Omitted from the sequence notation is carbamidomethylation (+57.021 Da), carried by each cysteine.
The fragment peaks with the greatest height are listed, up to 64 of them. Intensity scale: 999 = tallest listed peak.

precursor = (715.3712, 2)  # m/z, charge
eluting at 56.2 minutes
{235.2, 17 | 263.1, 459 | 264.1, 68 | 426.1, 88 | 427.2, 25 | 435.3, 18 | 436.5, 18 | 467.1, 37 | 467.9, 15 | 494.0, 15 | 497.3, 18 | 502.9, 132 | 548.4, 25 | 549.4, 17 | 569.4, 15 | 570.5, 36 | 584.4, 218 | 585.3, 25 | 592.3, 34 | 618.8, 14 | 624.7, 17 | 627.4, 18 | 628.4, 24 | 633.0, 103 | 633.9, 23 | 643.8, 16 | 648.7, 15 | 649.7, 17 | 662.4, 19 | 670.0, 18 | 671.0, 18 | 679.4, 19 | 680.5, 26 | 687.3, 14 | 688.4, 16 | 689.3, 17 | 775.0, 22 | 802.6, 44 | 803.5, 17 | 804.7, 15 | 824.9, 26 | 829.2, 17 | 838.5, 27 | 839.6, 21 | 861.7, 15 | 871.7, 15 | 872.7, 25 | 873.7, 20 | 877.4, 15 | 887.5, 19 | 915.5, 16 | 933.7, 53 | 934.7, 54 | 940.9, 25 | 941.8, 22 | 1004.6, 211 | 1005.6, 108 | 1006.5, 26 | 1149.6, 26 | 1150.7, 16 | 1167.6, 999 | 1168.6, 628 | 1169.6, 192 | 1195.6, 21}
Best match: HPFPLPLMAYPF, firm
Modified residues: none
Molecular formula: C73H100N14O14S
Precursor error: +1.0 ppm
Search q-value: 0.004
Protein match: Prospero homeobox protein 1 (PROX1, Q92786)
Residues: 482-493
Taxon: Homo sapiens
Observed mass: 1428.728 Da
Fragment annotation:
{235.2, 17 = unknown | 263.1, 459 = y2 | 264.1, 68 = unknown | 426.1, 88 = y3 | 427.2, 25 = y3 13C | 435.3, 18 = unknown | 436.5, 18 = unknown | 467.1, 37 = unknown | 467.9, 15 = unknown | 494.0, 15 = unknown | 497.3, 18 = unknown | 502.9, 132 = b9²⁺ | 548.4, 25 = unknown | 549.4, 17 = unknown | 569.4, 15 = unknown | 570.5, 36 = unknown | 584.4, 218 = b10²⁺ | 585.3, 25 = unknown | 592.3, 34 = b5 | 618.8, 14 = unknown | 624.7, 17 = unknown | 627.4, 18 = unknown | 628.4, 24 = y5 | 633.0, 103 = b11²⁺ | 633.9, 23 = unknown | 643.8, 16 = unknown | 648.7, 15 = unknown | 649.7, 17 = unknown | 662.4, 19 = unknown | 670.0, 18 = unknown | 671.0, 18 = unknown | 679.4, 19 = unknown | 680.5, 26 = unknown | 687.3, 14 = unknown | 688.4, 16 = unknown | 689.3, 17 = unknown | 775.0, 22 = unknown | 802.6, 44 = b7 | 803.5, 17 = b7 13C | 804.7, 15 = unknown | 824.9, 26 = unknown | 829.2, 17 = unknown | 838.5, 27 = y7 | 839.6, 21 = unknown | 861.7, 15 = unknown | 871.7, 15 = unknown | 872.7, 25 = unknown | 873.7, 20 = unknown | 877.4, 15 = unknown | 887.5, 19 = unknown | 915.5, 16 = unknown | 933.7, 53 = unknown | 934.7, 54 = unknown | 940.9, 25 = unknown | 941.8, 22 = unknown | 1004.6, 211 = b9 | 1005.6, 108 = b9 13C | 1006.5, 26 = unknown | 1149.6, 26 = b10-H2O | 1150.7, 16 = b10-H2O 13C | 1167.6, 999 = b10 | 1168.6, 628 = b10 13C | 1169.6, 192 = unknown | 1195.6, 21 = y10}

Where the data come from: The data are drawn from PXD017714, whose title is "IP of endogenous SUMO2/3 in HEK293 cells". The sample is from Homo sapiens. The proteins had been digested by trypsin. For these measurements the instrument was LTQ Orbitrap Elite and fragmentation was done by CID. Fragment m/z values are accurate only to about 0.5.